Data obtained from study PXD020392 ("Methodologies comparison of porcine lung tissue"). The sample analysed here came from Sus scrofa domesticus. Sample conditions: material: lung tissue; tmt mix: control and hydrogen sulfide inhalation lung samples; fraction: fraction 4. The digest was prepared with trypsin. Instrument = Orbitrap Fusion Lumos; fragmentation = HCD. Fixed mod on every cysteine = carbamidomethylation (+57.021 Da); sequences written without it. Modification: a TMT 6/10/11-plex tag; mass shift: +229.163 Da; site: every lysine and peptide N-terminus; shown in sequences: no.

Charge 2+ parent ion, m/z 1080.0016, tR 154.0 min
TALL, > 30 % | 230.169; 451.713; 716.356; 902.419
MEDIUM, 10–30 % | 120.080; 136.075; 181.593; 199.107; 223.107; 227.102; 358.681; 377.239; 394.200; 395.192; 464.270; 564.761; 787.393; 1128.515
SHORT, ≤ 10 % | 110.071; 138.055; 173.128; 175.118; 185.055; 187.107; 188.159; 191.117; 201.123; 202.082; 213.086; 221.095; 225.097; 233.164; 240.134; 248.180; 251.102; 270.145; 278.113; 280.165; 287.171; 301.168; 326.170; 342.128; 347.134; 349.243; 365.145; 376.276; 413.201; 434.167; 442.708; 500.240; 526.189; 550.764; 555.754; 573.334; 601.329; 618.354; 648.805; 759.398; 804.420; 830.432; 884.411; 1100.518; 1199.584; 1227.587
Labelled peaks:
- 221.095: y2 +AM
- 377.239: b1 +F
- 464.270: b2 +S
- 601.329: b3 +H
- 716.356: b4 +D
- 787.393: b5 +A
- 902.419: b6 +D
- 1128.515: b8 +PE
- 564.761: b8^2
- 1227.587: b9 +V
- 884.411: b6-18
- 555.754: b8-18^2
- 648.805: b10-18^2
- 349.243: a1
- 573.334: a3
- 759.398: a5
- 1100.518: a8
- 1199.584: a9
- 173.128: internal SI-28
- 187.107: internal VS
- 199.107: internal PE-28
- 201.123: internal SI
- 202.082: internal NS
- 213.086: internal DP
- 223.107: internal SY-28
- 225.097: internal SH
- 227.102: internal PE
- 251.102: internal SY
- 278.113: internal YN
- 326.170: internal PEV
- 342.128: internal DPE
- 347.134: internal SYN-18
- 365.145: internal SYN
- 413.201: internal PEVS
- 110.071: immonium H
- 120.080: immonium F
- 136.075: immonium Y
- 230.169: cleaved tag
Proposed peptides:
1. FSHDADPEVSYNSIFAM - firm
Modified residues: only the fixed ones | Elemental formula: C94[13C]4H140N21[15N]O31S | Monoisotopic mass: 2157.9880 Da | Mass error: +0.3 ppm | Share of listed intensity explained: 65% | Backbone bonds with an ion: 9 of 16 | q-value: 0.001 | Observed mass: 2157.989 Da | Cleavage: one end was not made by the enzyme